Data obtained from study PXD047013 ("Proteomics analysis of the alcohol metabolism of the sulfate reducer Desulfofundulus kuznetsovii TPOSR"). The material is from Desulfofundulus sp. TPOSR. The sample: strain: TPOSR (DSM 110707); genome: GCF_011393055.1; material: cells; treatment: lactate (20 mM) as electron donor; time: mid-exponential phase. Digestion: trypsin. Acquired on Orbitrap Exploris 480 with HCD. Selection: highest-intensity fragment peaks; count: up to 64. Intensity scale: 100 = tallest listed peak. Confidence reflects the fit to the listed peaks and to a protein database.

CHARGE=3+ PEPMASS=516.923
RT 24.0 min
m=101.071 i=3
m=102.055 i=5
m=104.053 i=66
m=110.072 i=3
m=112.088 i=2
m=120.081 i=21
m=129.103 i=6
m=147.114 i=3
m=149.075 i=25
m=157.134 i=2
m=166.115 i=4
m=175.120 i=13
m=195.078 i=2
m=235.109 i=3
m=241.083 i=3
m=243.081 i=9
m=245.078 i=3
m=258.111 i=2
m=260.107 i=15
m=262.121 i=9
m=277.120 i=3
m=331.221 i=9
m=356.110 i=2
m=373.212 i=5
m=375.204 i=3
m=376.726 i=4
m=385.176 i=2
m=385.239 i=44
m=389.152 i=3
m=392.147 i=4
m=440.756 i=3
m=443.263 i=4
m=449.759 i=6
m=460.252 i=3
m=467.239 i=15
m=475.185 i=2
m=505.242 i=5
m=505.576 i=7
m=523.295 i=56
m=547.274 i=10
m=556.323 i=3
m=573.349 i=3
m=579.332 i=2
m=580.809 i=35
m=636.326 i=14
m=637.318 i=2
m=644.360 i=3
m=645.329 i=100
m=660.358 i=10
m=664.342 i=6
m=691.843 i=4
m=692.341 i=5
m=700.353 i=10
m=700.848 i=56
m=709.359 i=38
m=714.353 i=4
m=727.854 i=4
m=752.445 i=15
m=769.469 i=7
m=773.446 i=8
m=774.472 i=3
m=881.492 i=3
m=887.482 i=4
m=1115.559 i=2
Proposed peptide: MQEDFEPVLERR
P(correct): 99%
Modifications: none | Elemental formula: C66H105N19O22S | Share of listed intensity explained: 77% | Neutral mass: 1547.747 Da | Order not shown by the fragments: P7-V8, L9-E10
Identified fragments:
101.071: immonium Q
102.055: immonium E
104.053: immonium M
112.088: immonium R-NH3
120.081: immonium F
166.115: y2²⁺
175.120: y1
243.081: b2-NH3
245.078: int(ED)
258.111: int(QE)
260.107: b2
277.120: int(FE)
331.221: y2
376.726: y6-NH3²⁺
385.239: y6²⁺
389.152: b3
392.147: int(EDF)
440.756: y7-H2O²⁺
449.759: y7²⁺
523.295: y8²⁺
556.323: y4-NH3
573.349: y4
580.809: y9²⁺
636.326: y10-H2O²⁺
645.329: y10²⁺
700.353: y11-H2O²⁺
700.848: y11-NH3²⁺
709.359: y11²⁺
752.445: y6-NH3
769.469: y6
881.492: y7-NH3
Further peaks fit a co-eluting peptide: FNLISSPEK, charge 2, m/z 517.78; its peaks: y1 147.114, b2 262.121, y3 373.212, b3 375.204, y5 547.274, y6 660.358, y7 773.446, y8 887.482